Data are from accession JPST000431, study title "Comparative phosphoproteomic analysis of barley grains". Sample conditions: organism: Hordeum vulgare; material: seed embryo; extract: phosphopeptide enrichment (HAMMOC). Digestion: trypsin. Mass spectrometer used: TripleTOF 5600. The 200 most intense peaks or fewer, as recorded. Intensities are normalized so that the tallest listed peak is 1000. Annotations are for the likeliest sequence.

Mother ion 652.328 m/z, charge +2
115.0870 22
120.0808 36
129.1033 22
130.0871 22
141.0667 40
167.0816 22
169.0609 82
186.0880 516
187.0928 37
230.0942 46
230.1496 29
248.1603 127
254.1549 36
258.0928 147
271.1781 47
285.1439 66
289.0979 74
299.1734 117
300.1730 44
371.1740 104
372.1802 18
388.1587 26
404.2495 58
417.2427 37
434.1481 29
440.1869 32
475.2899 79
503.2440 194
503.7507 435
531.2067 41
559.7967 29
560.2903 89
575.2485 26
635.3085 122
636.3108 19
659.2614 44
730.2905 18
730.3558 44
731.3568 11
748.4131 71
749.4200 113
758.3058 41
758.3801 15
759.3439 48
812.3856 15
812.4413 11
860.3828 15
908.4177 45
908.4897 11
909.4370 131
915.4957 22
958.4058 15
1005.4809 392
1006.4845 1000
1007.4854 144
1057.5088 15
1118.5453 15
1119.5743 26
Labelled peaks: 129.1033 y1-18, 130.0871 y1-17, 169.0609 b2-17, 186.0880 b2, 187.0928 b2 M+1, 230.1496 y2-18, 248.1603 y2, 271.1781 a3, 289.0979 int C(cam)AG, 299.1734 b3, 371.1740 int IPC(cam), 372.1802 int IPC(cam) M+1, 404.2495 y4, 475.2899 y5, 503.2440 y9(2+), 531.2067 int PC(cam)LC(cam), 559.7967 y10(2+), 635.3085 y6, 636.3108 y6 M+1, 659.2614 int PC(cam)LC(cam)AG, 748.4131 y7, 908.4177 y8, 1005.4809 y9
Interpretation: ANIPC(cam)LC(cam)AGVTK
Certainty: 99%
Chemical formula: C54H94N16O17S2
Monoisotopic mass: 1302.6424 Da
Matched intensity: 45%
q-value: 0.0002
Residues the ladder does not order: A1-N2, G9-V10, T11-K12